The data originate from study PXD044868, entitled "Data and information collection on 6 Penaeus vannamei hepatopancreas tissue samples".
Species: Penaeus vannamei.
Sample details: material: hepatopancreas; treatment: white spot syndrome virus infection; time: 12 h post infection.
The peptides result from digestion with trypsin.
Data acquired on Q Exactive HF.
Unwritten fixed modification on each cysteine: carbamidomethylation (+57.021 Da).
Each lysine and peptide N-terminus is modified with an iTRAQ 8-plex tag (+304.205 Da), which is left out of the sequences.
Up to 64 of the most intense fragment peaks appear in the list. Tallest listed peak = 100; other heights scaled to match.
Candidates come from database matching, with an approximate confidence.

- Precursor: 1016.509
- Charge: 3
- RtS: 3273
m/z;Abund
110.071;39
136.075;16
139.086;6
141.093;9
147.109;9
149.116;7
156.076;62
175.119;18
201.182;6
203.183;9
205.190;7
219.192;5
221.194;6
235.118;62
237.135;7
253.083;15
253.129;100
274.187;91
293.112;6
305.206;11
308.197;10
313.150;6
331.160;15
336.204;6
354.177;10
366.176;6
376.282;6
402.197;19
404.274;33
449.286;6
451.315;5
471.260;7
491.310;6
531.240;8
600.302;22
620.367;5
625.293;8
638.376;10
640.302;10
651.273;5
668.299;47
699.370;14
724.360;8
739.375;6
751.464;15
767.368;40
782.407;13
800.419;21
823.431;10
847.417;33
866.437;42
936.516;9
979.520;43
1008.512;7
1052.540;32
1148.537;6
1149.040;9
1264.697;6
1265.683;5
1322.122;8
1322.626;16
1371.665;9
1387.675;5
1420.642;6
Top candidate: VSFLPENFDWRDVEGVNYVSDVR at M+1
Confidence in the match: fair, 65%
Next best: VSFLPEN[Deamidated]FDWRDVEGVNYVSDVR (speculative, 5%); none of these (speculative, 30%)
The 1 Da shift has two readings: isotope or deamidation.
Measured neutral mass: 3046.505 Da (M+1 peak)
Annotation, taking the likeliest candidate:
* 136.075 = imm(Y)
* 175.119 = y1
* 274.187 = y2
* 376.282 = a1
* 404.274 = b1
* 491.310 = b2
* 620.367 = b3-H2O
* 638.376 = b3
* 751.464 = b4
* 847.417 = y14^2
* 1008.512 = y9
* 1148.537 = y19^2
* 1149.040 = y19^2 M+1
* 1322.122 = y22^2
* 1322.626 = y22^2 M+1